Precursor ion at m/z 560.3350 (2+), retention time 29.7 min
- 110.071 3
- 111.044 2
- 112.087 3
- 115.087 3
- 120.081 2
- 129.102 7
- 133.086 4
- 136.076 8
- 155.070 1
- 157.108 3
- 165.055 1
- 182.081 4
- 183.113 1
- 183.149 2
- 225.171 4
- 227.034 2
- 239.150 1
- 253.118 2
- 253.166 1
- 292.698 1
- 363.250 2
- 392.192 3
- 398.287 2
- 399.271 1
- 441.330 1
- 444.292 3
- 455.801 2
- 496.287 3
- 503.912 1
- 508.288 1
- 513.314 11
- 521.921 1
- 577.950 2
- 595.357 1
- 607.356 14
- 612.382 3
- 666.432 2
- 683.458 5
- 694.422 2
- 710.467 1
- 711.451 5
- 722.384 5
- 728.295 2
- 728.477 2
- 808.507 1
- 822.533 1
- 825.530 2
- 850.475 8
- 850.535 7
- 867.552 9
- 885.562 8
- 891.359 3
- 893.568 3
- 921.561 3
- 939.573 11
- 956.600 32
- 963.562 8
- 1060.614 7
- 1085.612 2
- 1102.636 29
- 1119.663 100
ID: RLKDVVRAY, 0.99
Mods: none | Chemical formula: C50H86N16O13 | Explained intensity: 55% | Bond coverage: 8 of 8 | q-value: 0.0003 | Protein's organism: Homo sapiens
What each peak is:
- 110.071 3 = n/a
- 111.044 2 = n/a
- 112.087 3 = immonium R-NH3
- 115.087 3 = n/a
- 120.081 2 = n/a
- 129.102 7 = n/a
- 133.086 4 = n/a
- 136.076 8 = immonium Y
- 155.070 1 = n/a
- 157.108 3 = n/a
- 165.055 1 = n/a
- 182.081 4 = y1
- 183.113 1 = n/a
- 183.149 2 = n/a
- 225.171 4 = n/a
- 227.034 2 = n/a
- 239.150 1 = n/a
- 253.118 2 = y2
- 253.166 1 = b2-NH3
- 292.698 1 = n/a
- 363.250 2 = n/a
- 392.192 3 = y3-NH3
- 398.287 2 = b3
- 399.271 1 = n/a
- 441.330 1 = n/a
- 444.292 3 = n/a
- 455.801 2 = n/a
- 496.287 3 = b4-NH3
- 503.912 1 = n/a
- 508.288 1 = y4
- 513.314 11 = b4
- 521.921 1 = n/a
- 577.950 2 = n/a
- 595.357 1 = b5-NH3
- 607.356 14 = y5
- 612.382 3 = b5
- 666.432 2 = n/a
- 683.458 5 = a6
- 694.422 2 = b6-NH3
- 710.467 1 = n/a
- 711.451 5 = b6
- 722.384 5 = y6
- 728.295 2 = n/a
- 728.477 2 = n/a
- 808.507 1 = n/a
- 822.533 1 = n/a
- 825.530 2 = n/a
- 850.475 8 = y7
- 850.535 7 = n/a
- 867.552 9 = b7
- 885.562 8 = n/a
- 891.359 3 = n/a
- 893.568 3 = n/a
- 921.561 3 = b8-NH3
- 939.573 11 = n/a
- 956.600 32 = n/a
- 963.562 8 = y8
- 1060.614 7 = n/a
- 1085.612 2 = n/a
- 1102.636 29 = n/a
- 1119.663 100 = precursor

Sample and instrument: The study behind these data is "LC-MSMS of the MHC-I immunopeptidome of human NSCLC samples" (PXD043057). The material is from Homo sapiens. Sample conditions: material: lung tumor tissue; clinical group: non-small cell lung carcinoma; extract: MHC class I immunoprecipitation (W6/32), eluted peptides. The peptides were analyzed without enzymatic digestion. Instrument: orbitrap.